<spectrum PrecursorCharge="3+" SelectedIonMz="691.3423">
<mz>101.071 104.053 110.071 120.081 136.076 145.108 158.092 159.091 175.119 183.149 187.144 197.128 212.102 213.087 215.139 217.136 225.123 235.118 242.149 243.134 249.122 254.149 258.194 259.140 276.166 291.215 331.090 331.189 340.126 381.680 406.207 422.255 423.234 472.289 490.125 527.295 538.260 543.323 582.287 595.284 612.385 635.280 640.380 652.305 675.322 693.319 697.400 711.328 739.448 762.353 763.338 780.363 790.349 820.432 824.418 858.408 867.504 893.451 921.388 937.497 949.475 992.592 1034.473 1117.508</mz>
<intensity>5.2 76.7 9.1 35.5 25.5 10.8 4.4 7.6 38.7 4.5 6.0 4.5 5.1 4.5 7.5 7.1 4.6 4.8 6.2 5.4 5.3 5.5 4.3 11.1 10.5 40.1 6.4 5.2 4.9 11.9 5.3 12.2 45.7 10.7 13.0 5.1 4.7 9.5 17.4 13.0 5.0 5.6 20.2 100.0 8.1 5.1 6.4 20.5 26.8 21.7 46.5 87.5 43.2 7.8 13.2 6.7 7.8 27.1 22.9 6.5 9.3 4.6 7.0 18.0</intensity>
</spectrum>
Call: (+144.10)-WSQEDMLTLLEC(+57.02)MK(+144.10) (prob. 99%)
Chemical formula: C84[13C]6H146N20[15N]2O27S3
Calculated mass: 2071.0032 Da
Precursor mass error: +0.9 ppm
Intensity explained: 33%
Bond coverage: 11 of 13
Protein match: Nucleolar transcription factor 1 (Ubtf, P25976)
Protein positions: 22-35
Species: Mus musculus
Observed mass: 2071.005 Da
Order taken from the database: S2-E4
Assignments: y1 +K(+144.10) 291.215; y2 +M 422.255; y3 +C(+57.02) 582.287; y4 +E 711.328; y5 +L 824.418; y6 +L 937.497; b1 +(+144.10)-W 331.189; b4 +SQE 675.322; b5 +D 790.349; b6 +M 921.388; b7 +L 1034.473; y4-H2O 693.319; b8-H2O 1117.508; a5 762.353; Imm-Q 101.071; Imm-M 104.053; Imm-W 159.091; cleaved tag 145.108

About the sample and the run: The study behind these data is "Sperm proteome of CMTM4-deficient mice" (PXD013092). The sample is from Mus musculus. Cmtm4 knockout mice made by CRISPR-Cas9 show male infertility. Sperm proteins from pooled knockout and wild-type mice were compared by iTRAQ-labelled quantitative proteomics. The sample: material: sperm; itraq mix: Cmtm4 knockout and wild type. Peptides were generated by digestion with trypsin. MS used: Q Exactive.